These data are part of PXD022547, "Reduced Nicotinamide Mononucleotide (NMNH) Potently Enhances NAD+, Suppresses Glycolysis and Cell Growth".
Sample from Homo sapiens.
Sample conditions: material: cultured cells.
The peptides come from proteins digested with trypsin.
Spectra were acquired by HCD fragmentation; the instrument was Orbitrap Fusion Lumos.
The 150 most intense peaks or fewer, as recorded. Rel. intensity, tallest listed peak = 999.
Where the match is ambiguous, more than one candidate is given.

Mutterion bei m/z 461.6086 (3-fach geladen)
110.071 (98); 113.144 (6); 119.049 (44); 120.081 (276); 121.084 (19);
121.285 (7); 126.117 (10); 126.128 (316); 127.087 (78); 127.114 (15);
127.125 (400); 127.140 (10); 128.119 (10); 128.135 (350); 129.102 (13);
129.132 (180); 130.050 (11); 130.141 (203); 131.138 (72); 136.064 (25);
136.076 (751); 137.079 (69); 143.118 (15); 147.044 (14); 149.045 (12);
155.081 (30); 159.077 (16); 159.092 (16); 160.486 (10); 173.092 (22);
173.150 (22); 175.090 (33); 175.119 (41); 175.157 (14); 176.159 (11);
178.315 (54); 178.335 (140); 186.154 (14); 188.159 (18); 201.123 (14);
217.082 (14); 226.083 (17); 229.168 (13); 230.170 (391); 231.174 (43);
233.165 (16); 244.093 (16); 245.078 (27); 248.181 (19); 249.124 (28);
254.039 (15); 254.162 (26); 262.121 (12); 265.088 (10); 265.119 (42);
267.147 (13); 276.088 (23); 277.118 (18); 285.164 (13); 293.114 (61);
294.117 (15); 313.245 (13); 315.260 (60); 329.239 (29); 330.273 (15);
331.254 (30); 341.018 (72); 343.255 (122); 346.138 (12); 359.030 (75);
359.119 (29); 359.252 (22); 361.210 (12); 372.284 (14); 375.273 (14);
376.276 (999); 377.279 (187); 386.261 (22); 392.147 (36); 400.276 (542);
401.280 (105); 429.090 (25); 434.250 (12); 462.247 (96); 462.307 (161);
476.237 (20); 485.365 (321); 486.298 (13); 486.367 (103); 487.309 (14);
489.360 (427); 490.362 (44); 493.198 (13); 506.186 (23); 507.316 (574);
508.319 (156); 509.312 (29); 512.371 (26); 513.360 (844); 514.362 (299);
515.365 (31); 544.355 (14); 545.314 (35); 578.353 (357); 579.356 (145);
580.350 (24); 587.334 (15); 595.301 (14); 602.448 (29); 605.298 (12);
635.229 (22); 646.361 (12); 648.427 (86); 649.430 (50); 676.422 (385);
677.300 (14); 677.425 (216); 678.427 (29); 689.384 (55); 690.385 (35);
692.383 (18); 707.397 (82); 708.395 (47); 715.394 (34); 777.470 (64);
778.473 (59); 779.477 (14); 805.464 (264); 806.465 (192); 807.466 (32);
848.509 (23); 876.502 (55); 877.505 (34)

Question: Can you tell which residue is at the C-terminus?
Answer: That is lysine (K).

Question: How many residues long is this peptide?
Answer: It contains 8 residues.

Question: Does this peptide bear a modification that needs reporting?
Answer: Yes, a TMT 6/10/11-plex tag on the N-terminus and a TMT 6/10/11-plex tag on K8.

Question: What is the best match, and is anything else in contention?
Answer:
1) (tmt)-LGIYEAMK(tmt), confident

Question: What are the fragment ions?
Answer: y1 at 376.276 | y2 at 507.316 | y2(2+) at 254.162 | y3 at 578.353 | y4 at 707.397 | b1 at 343.255 | b2 at 400.276 | b3 at 513.360 | b4 at 676.422 | b5 at 805.464 | b6 at 876.502 | y1-17 at 359.252 | y4-18 at 689.384 | a1 at 315.260 | a2 at 372.284 | a3 at 485.365 | a4 at 648.427 | a5 at 777.470 | a6 at 848.509 | internal YE-28 at 265.119 | internal YE at 293.114 | imm. Y at 136.076 | cleaved tag at 230.170 | reporter ion at 126.117 | reporter ion at 126.128 | reporter ion at 127.125 | reporter ion at 128.135 | reporter ion at 129.132 | reporter ion at 130.141 | reporter ion at 131.138 | imm. Y M+1 at 137.079 | cleaved tag M+1 at 231.174 | internal YE M+1 at 294.117 | y1 M+1 at 377.279 | b2 M+1 at 401.280 | a3 M+1 at 486.367 | y2 M+1 at 508.319 | b3 M+1 at 514.362 | b3 M+2 at 515.365 | y3 M+1 at 579.356 | a4 M+1 at 649.430 | b4 M+1 at 677.425 | b4 M+2 at 678.427 | y4-18 M+1 at 690.385 | y4 M+1 at 708.395 | a5 M+1 at 778.473 | a5 M+2 at 779.477 | b5 M+1 at 806.465 | b5 M+2 at 807.466 | b6 M+1 at 877.505

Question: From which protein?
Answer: Desmoplakin (DSP, P15924), residues 2272 to 2279.